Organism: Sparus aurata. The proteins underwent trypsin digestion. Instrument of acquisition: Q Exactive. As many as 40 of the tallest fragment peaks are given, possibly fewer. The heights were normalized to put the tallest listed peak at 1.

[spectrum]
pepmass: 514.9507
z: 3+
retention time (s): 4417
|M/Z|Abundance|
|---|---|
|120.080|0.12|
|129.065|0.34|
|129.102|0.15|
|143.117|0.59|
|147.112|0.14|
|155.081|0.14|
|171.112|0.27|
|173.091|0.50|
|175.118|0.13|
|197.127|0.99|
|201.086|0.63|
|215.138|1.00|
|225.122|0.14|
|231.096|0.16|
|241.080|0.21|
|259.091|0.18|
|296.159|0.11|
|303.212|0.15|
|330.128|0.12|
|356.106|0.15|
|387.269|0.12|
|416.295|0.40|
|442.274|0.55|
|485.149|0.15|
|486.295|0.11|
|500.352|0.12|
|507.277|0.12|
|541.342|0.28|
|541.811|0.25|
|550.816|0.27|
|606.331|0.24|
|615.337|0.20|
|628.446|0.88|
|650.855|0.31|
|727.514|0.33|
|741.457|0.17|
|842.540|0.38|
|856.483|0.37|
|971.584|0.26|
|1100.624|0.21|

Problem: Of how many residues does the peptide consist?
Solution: Residues: 13.

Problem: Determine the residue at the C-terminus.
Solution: Residue: lysine (K).

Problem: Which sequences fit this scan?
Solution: EIAEEEDVLVLRK (99%)

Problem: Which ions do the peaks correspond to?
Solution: 147.11: y1, 303.21: y2, 416.30: y3, 628.45: y5, 727.51: y6, 842.54: y7, 971.58: y8, 486.30: y8²⁺, 1100.62: y9, 550.82: y9²⁺, 615.34: y10²⁺, 650.86: y11²⁺, 129.10: y1-H2O, 541.81: y9-H2O²⁺, 606.33: y10-H2O²⁺, 225.12: b2-H2O, 296.16: b3-H2O, 215.14: a2, 173.09: int AE-CO, 201.09: int AE, 231.10: int EE-CO, 241.08: int EE-H2O, 259.09: int EE, 330.13: int AEE

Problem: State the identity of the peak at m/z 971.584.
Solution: m/z 971.584, ion y8, the last 8 residues (EDVLVLRK), charge 1+.